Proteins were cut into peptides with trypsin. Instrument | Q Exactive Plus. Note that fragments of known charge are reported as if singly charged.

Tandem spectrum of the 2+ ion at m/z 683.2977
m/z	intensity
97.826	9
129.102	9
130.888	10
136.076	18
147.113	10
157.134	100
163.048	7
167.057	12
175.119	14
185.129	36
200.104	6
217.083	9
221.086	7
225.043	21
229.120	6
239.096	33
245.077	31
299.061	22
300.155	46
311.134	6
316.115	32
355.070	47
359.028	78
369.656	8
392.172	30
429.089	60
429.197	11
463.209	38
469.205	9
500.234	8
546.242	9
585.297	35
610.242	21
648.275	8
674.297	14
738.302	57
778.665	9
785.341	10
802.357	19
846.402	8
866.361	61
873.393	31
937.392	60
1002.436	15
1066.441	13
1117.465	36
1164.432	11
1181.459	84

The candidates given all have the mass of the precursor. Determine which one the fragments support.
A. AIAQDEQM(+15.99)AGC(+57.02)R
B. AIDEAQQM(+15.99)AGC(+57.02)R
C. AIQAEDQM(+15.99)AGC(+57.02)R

B, AIDEAQQM(+15.99)AGC(+57.02)R.

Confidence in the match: 0.99
Explained peaks: a2 = 157.134; y1 = 175.119; b2 = 185.129; AQ internal = 200.104; DE-CO internal = 217.083; ID internal = 229.120; DE internal = 245.077; b3 = 300.155; DEA internal = 316.115; y6++ = 369.656; y3 = 392.172; b4 = 429.197; y4 = 463.209; y8++ = 469.205; b5 = 500.234; y5-CH4SO = 546.242; y5 = 610.242; precursor-H2O++ = 674.297; y6 = 738.302; y7-CH4SO = 802.357; y7 = 866.361; y8 = 937.392; y9-CH4SO = 1002.436; y9 = 1066.441; y10-CH4SO = 1117.465; y10-NH3 = 1164.432; y10 = 1181.459